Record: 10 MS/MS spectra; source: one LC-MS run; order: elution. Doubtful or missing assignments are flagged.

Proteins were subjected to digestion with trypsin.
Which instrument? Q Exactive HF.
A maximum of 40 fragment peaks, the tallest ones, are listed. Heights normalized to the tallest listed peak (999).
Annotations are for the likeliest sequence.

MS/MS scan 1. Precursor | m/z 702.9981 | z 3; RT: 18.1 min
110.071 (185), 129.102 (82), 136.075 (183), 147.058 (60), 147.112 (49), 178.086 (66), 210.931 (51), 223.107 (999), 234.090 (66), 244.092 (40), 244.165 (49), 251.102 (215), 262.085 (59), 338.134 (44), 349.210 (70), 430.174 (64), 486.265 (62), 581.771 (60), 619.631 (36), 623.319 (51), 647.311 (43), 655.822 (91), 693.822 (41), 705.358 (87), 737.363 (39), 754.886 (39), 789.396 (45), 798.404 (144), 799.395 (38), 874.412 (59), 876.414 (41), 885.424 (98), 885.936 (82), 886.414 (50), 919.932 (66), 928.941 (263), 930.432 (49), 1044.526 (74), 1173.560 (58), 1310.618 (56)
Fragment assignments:
147.11	y1+ +K
349.21	y3+ +TT
486.27	y4+ +H
623.32	y5+ +H
737.36	y6+ +N
874.41	y7+ +H
1044.53	y9+ +GL
1173.56	y10+ +E
1310.62	y11+ +H
655.82	y11++
705.36	y12++ +V
754.89	y13++ +V
798.40	y14++ +S
885.42	y15++ +C[+71.0371]
928.94	y16++ +S
619.63	y16+++
251.10	b2+ +SY
338.13	b3+ +S
930.43	b16++
129.10	y1-H2O+
647.31	y11-NH3++
789.40	y14-H2O++
876.41	y15-H2O++
919.93	y16-H2O++
223.11	a2+
234.09	int(SC[+71.0371]-CO)
262.09	int(SC[+71.0371])
110.07	Imm-H
136.08	Imm-Y
Top candidate: SYSC[+71.0371]SVVHEGLHNHHTTK (prob. 0.90)

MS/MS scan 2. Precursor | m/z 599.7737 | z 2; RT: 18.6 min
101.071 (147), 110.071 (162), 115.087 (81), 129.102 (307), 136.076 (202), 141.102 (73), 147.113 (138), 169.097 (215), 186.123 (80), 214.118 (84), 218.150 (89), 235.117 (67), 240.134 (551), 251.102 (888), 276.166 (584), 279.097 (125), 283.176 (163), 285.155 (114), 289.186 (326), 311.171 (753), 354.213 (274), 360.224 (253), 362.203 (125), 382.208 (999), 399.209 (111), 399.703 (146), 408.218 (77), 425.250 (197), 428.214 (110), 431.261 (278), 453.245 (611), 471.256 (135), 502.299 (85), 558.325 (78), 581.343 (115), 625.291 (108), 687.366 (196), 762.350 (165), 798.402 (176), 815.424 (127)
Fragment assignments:
276.17	y2+ +TR
625.29	y5+ +SFD
762.35	y6+ +H
110.07	Imm-H
Top candidate: ANGGHHSFDTR (prob. 0.55); else something unlisted (prob. 0.45)

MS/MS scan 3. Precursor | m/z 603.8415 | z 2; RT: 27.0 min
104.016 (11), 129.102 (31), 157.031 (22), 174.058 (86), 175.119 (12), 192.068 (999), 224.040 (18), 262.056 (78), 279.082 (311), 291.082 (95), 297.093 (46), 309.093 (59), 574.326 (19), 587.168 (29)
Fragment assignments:
129.10	y1-H2O+
Top candidate: ADKYEIAVVAK (prob. 0.50); else something unlisted (prob. 0.50)

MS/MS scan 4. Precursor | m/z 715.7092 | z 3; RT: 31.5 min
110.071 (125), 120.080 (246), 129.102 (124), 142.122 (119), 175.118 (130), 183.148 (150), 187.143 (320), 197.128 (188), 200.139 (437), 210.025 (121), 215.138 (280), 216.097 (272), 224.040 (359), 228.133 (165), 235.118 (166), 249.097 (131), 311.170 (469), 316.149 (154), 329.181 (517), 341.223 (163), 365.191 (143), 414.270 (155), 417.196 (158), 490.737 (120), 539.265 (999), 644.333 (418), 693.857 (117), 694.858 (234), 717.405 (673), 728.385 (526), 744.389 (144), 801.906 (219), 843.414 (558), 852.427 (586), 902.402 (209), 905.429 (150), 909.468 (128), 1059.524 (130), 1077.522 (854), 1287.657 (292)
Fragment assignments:
728.39	y6+
843.41	y7+ +N[+0.9840]
490.74	y8++ +H
1077.52	y9+ +P
539.27	y9++
1287.66	y11+ +PI
644.33	y11++
694.86	y12++ +T
744.39	y13++ +V
801.91	y14++ +D
852.43	y15++ +T
215.14	b2+ +IT
329.18	b3+ +N
129.10	y1-H2O+
197.13	b2-H2O+
311.17	b3-H2O+
187.14	a2+
200.14	int(NI-CO)
216.10	int(TN)
228.13	int(NI)
235.12	int(PH)
316.15	int(TDV)
417.20	int(TDVT)
110.07	Imm-H
Top candidate: ITNITDVTPIPHN[+0.9840]GC[+71.0371]RPPK (prob. 0.90)

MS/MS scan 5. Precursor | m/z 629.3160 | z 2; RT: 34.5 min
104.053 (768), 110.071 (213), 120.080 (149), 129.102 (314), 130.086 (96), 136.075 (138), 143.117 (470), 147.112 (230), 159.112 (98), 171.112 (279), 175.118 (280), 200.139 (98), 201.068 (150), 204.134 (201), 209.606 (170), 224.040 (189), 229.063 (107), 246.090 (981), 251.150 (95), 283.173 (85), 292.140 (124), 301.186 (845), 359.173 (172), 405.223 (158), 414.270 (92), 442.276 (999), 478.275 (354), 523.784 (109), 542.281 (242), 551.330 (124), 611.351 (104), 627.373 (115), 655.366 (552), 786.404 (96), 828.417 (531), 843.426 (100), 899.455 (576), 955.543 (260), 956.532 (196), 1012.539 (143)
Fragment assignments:
175.12	y1+ +R
442.28	y4+ +PAV
828.42	y8+
899.46	y9+ +A
1012.54	y10+ +I
246.09	b2+ +MN
359.17	b3+ +I
229.06	b2-NH3+
143.12	int(AV-CO)
171.11	int(AV)
104.05	Imm-M
Top candidate: MNIAGDVDPAVR (prob. 0.85); else something unlisted (prob. 0.15)
PTMs: none
Molecular formula: C52H88N16O18S
Order not fixed by the main ion series: M1-N2, G5-D8, P9-V11

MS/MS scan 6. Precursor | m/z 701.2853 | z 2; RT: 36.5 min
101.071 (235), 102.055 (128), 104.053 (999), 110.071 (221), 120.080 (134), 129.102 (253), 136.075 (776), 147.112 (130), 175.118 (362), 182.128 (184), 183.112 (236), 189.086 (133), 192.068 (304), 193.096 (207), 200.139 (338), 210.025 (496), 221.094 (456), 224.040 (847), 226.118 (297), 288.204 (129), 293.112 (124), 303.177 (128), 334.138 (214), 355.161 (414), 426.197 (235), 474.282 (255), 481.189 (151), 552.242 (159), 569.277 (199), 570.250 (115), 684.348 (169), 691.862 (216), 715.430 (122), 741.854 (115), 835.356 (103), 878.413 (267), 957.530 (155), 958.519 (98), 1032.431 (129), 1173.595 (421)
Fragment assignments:
221.09	y2+ +MA
189.09	b2+ +TS
481.19	b4+ +YE
835.36	b7+ +PQE
334.14	b3-H2O+
1032.43	b10-H2O+
355.16	int(EPQ)
426.20	int(PQEA)
570.25	int(PQEAGS)
101.07	Imm-Q
102.06	Imm-E
104.05	Imm-M
136.08	Imm-Y
Top candidate: TSYEPQEAGSMMA (prob. 0.80); else something unlisted (prob. 0.20)

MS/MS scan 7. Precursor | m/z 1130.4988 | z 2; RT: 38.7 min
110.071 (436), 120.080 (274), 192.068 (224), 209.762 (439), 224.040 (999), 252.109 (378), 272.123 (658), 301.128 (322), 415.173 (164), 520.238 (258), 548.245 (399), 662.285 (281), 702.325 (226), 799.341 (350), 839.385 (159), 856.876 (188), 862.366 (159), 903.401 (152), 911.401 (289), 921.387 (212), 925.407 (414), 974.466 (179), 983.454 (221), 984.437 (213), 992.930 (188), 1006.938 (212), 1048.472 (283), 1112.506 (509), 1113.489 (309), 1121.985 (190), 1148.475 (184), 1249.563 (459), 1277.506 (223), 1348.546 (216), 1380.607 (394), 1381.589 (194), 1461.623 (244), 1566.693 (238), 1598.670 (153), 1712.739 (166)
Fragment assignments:
548.25	y4+
662.29	y5+ +N
799.34	y6+ +H
983.45	y8+ +AL
1112.51	y9+ +E
1249.56	y10+ +H
1380.61	y11+ +M
1566.69	y13+ +SV
921.39	y15++ +TC[+71.0371]
272.12	b3+ +GDV
520.24	b5+ +FT
1148.48	b10+
1277.51	b11+ +E
1348.55	b12+ +A
1461.62	b13+ +L
1598.67	b14+ +H
1712.74	b15+ +N
856.88	b15++
925.41	b16++ +H
1006.94	b17++ +Y
862.37	b8-H2O+
1048.47	b18-H2O++
1121.99	precursor-NH3++
252.11	int(HN)
301.13	int(HY)
415.17	int(NHY)
110.07	Imm-H
120.08	Imm-F
Top candidate: GDVFTC[+71.0371]SVMHEALHNHYTQ (prob. 0.90)

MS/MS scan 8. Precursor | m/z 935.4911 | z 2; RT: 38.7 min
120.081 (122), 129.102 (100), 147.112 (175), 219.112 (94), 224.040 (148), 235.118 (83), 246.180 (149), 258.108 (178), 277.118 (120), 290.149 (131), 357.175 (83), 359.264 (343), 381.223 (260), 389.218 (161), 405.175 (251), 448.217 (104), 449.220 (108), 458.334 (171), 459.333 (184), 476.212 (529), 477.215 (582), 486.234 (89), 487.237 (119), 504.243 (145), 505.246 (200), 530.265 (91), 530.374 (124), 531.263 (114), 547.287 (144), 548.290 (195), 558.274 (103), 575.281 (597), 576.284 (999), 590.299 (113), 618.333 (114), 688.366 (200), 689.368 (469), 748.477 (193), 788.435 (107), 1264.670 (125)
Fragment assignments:
147.11	y1+ +K
381.22	y3+ +PH
1264.67	y11+
277.12	b2+ +FE
129.10	y1-H2O+
688.37	y6-H2O+
689.37	y6-NH3+
788.44	y7-NH3+
120.08	Imm-F
Top candidate: FEATGVSQIMVEPVPHK isolated at M+1 (prob. 0.40); else AGEVAIRAMGGEYYRVK (prob. 0.25); else something unlisted (prob. 0.35)

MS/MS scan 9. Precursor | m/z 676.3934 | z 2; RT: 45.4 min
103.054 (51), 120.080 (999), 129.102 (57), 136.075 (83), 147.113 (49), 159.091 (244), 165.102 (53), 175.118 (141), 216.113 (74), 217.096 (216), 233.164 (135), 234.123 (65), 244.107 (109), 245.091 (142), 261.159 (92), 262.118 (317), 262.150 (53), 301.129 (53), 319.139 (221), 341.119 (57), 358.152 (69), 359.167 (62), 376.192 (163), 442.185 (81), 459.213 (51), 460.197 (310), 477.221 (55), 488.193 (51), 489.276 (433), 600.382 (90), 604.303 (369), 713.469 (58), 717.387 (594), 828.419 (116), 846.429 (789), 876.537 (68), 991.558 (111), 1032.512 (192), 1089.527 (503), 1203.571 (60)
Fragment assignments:
175.12	y1+ +R
600.38	y5+
713.47	y6+ +L
876.54	y7+ +Y
991.56	y8+ +D
261.16	b2+ +LF
233.16	a2+
120.08	Imm-F
136.08	Imm-Y
Top candidate: LFVDYLSPLKR isolated at M+1 (prob. 0.90)
PTMs: none
Molecular formula: C65H103N15O16
Order not fixed by the main ion series: L1-F2, S7-K10

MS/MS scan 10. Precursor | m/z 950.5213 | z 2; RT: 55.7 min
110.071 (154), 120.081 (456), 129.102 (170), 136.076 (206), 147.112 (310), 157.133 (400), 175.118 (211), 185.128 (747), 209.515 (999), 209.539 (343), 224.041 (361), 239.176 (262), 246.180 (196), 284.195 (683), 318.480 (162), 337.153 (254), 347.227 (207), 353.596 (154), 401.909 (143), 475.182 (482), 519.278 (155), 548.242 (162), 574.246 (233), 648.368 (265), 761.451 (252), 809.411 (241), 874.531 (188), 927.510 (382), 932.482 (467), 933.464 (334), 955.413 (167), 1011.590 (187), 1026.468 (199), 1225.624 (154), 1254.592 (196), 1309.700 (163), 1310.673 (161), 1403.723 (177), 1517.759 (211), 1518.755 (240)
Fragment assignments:
147.11	y1+ +K
246.18	y2+ +V
347.23	y3+ +T
648.37	y6+ +GMI
761.45	y7+ +L
874.53	y8+ +L
1011.59	y9+ +H
1517.76	y13+
185.13	b2+ +AL
284.20	b3+ +V
1026.47	b9+
1309.70	b12+ +LLG
129.10	y1-H2O+
157.13	a2+
110.07	Imm-H
120.08	Imm-F
1518.76	y13+ iso1
Top candidate: ALVVDDQ[Deamidated]FHLLGMITVK (prob. 0.85); else something unlisted (prob. 0.15)
PTMs: deamidation on Q7
Molecular formula: C87H142N20O25S
Order not fixed by the main ion series: A1-L2, D5-F8, M13-I14